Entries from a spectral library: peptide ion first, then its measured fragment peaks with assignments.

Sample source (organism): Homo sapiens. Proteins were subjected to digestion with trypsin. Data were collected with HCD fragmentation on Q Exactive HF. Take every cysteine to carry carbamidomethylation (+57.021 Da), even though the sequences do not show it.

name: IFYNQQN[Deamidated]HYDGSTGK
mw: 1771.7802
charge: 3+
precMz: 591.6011
mz: 120.081 I: 906 ion: imm. F
mz: 129.102 I: 255 ion: y1-H2O+
mz: 130.086 I: 124 ion: y1-NH3+
mz: 131.082 I: 50
mz: 132.077 I: 69
mz: 133.043 I: 51
mz: 136.076 I: 525 ion: imm. Y
mz: 144.077 I: 39
mz: 147.113 I: 181 ion: y1+
mz: 157.133 I: 37
mz: 159.077 I: 81
mz: 166.061 I: 160
mz: 172.071 I: 55
mz: 173.128 I: 63
mz: 175.119 I: 72
mz: 186.124 I: 48 ion: y2-H2O+
mz: 187.144 I: 38
mz: 201.123 I: 85
mz: 203.121 I: 177
mz: 204.135 I: 186 ion: y2+
mz: 209.139 I: 59
mz: 210.025 I: 92
mz: 211.053 I: 38
mz: 220.108 I: 135
mz: 225.098 I: 67
mz: 226.082 I: 90
mz: 231.116 I: 66
mz: 233.093 I: 96
mz: 233.165 I: 795 ion: a2+
mz: 237.135 I: 311
mz: 239.113 I: 49
mz: 240.096 I: 37
mz: 242.114 I: 40
mz: 243.109 I: 221
mz: 248.159 I: 49
mz: 257.125 I: 36
mz: 258.146 I: 40
mz: 261.087 I: 55
mz: 261.160 I: 222 ion: b2+
mz: 263.139 I: 329
mz: 272.106 I: 567
mz: 272.139 I: 38
mz: 278.113 I: 153
mz: 283.144 I: 202
mz: 290.116 I: 196
mz: 305.180 I: 123 ion: y3+
mz: 310.115 I: 64
mz: 311.137 I: 52
mz: 332.133 I: 44
mz: 335.191 I: 112
mz: 361.190 I: 53
mz: 371.169 I: 45 ion: internal-NQQ
mz: 373.153 I: 38
mz: 389.142 I: 36
mz: 406.170 I: 56 ion: internal-YNQ
mz: 406.228 I: 68
mz: 432.696 I: 75 ion: y8++
mz: 449.235 I: 249 ion: y5+
mz: 472.219 I: 67
mz: 490.158 I: 47
mz: 490.227 I: 41
mz: 499.162 I: 102
mz: 507.281 I: 82
mz: 539.696 I: 56
mz: 545.725 I: 55 ion: y10-NH3++
mz: 564.262 I: 141 ion: y6+
mz: 594.310 I: 383
mz: 600.749 I: 49
mz: 609.259 I: 53 ion: y11-H2O++
mz: 609.757 I: 144 ion: y11-NH3++
mz: 630.173 I: 37
mz: 657.769 I: 59
mz: 666.778 I: 63 ion: y12-NH3++
mz: 675.287 I: 99 ion: y12++
mz: 680.773 I: 44
mz: 681.284 I: 41
mz: 683.848 I: 57
mz: 693.378 I: 329
mz: 727.326 I: 272 ion: y7+
mz: 748.304 I: 81 ion: y13-NH3++
mz: 750.382 I: 51
mz: 756.818 I: 80 ion: y13++
mz: 759.213 I: 36
mz: 770.276 I: 44
mz: 776.411 I: 60
mz: 794.424 I: 999
mz: 860.260 I: 141
mz: 864.383 I: 220 ion: y8+
mz: 893.494 I: 343
mz: 933.392 I: 40
mz: 945.352 I: 49
mz: 961.402 I: 73 ion: y9-H2O+
mz: 962.385 I: 43 ion: y9-NH3+
mz: 979.409 I: 315 ion: y9+
mz: 1024.537 I: 75
mz: 1025.526 I: 42
mz: 1089.452 I: 37 ion: y10-H2O+
mz: 1090.454 I: 131 ion: y10-NH3+
mz: 1107.465 I: 56 ion: y10+
mz: 1218.502 I: 60 ion: y11-NH3+
P(correct): 98%

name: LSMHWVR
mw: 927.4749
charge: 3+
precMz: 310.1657
mz: 120.071 I: 22
mz: 120.081 I: 610
mz: 129.102 I: 435
mz: 129.113 I: 22 ion: imm. R
mz: 130.065 I: 47
mz: 130.086 I: 203
mz: 132.080 I: 22
mz: 136.064 I: 24
mz: 136.076 I: 642
mz: 138.066 I: 30
mz: 143.069 I: 17
mz: 143.081 I: 338
mz: 143.118 I: 131
mz: 147.044 I: 97
mz: 147.113 I: 444
mz: 157.108 I: 140 ion: y1-H2O+
mz: 158.092 I: 46 ion: y1-NH3+
mz: 159.092 I: 83 ion: imm. W
mz: 166.061 I: 45
mz: 169.133 I: 42
mz: 170.059 I: 38
mz: 173.128 I: 33 ion: a2+
mz: 174.134 I: 23
mz: 175.103 I: 19
mz: 175.119 I: 372 ion: y1+
mz: 178.134 I: 20
mz: 181.097 I: 113
mz: 183.149 I: 42
mz: 191.085 I: 151
mz: 195.087 I: 52
mz: 197.129 I: 18
mz: 199.181 I: 62
mz: 209.092 I: 64
mz: 211.143 I: 20
mz: 217.136 I: 33
mz: 219.080 I: 26
mz: 222.124 I: 23 ion: y3-NH3++
mz: 223.155 I: 59
mz: 225.170 I: 41
mz: 234.123 I: 20
mz: 239.115 I: 77
mz: 241.111 I: 22
mz: 242.198 I: 226
mz: 247.144 I: 35
mz: 251.150 I: 105
mz: 252.079 I: 28
mz: 257.160 I: 39 ion: y2-NH3+
mz: 258.161 I: 79
mz: 260.198 I: 54
mz: 265.155 I: 40
mz: 269.107 I: 62
mz: 270.192 I: 244
mz: 274.091 I: 19
mz: 274.119 I: 23
mz: 274.187 I: 235 ion: y2+
mz: 275.139 I: 34
mz: 286.153 I: 28
mz: 286.919 I: 15
mz: 290.160 I: 81
mz: 292.103 I: 21
mz: 292.165 I: 94
mz: 293.149 I: 66
mz: 294.155 I: 185
mz: 296.149 I: 73
mz: 299.166 I: 915 ion: y4++
mz: 304.160 I: 15 ion: precursor-H2O+++
mz: 308.116 I: 16
mz: 308.171 I: 64
mz: 317.215 I: 23
mz: 324.145 I: 120
mz: 334.186 I: 20
mz: 338.127 I: 89 ion: internal-SMH-H2O
mz: 352.197 I: 73
mz: 356.136 I: 64 ion: internal-SMH
mz: 364.685 I: 59 ion: y5++
mz: 366.700 I: 53
mz: 375.233 I: 38
mz: 384.218 I: 76
mz: 397.254 I: 44
mz: 405.202 I: 30
mz: 408.204 I: 55 ion: y6++
mz: 408.700 I: 33
mz: 423.211 I: 26 ion: internal-HWV
mz: 425.229 I: 53
mz: 426.214 I: 38
mz: 443.239 I: 46 ion: y3-NH3+
mz: 450.245 I: 145
mz: 460.266 I: 999 ion: y3+
mz: 460.326 I: 16
mz: 498.300 I: 56
mz: 506.273 I: 34
mz: 532.283 I: 23
mz: 560.280 I: 19
mz: 580.299 I: 43 ion: y4-NH3+
mz: 587.300 I: 65
mz: 597.324 I: 585 ion: y4+
mz: 597.436 I: 19
mz: 599.324 I: 15
mz: 611.388 I: 23
mz: 728.356 I: 17
P(correct): 99%